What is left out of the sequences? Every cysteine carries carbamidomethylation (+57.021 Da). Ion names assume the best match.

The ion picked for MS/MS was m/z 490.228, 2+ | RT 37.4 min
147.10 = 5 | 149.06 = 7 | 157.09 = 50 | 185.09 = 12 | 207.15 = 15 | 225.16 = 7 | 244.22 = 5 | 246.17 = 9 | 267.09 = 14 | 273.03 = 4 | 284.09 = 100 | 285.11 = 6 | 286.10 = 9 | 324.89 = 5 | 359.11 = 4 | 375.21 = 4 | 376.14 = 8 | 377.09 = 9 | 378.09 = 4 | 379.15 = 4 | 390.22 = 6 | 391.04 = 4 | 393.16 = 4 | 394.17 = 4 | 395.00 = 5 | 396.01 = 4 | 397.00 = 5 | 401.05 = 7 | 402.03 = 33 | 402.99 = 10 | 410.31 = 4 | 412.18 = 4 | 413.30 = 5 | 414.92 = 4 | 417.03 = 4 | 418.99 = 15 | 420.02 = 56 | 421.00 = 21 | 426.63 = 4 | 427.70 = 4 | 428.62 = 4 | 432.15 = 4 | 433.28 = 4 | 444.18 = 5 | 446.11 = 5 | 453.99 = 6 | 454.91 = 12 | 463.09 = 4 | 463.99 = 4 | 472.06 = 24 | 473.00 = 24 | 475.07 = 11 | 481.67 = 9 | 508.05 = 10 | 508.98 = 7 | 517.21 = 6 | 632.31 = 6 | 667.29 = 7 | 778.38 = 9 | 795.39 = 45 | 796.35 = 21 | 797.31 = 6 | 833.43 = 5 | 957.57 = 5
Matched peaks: nothing assigned
ID: no reliable match
Precursor neutral mass: 978.441 Da

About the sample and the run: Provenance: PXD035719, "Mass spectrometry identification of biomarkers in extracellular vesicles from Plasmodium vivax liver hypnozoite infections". Digestion: trypsin. Instrument and fragmentation method: Orbitrap Fusion Lumos, HCD. MS2 resolution: low (0.5 m/z tolerance).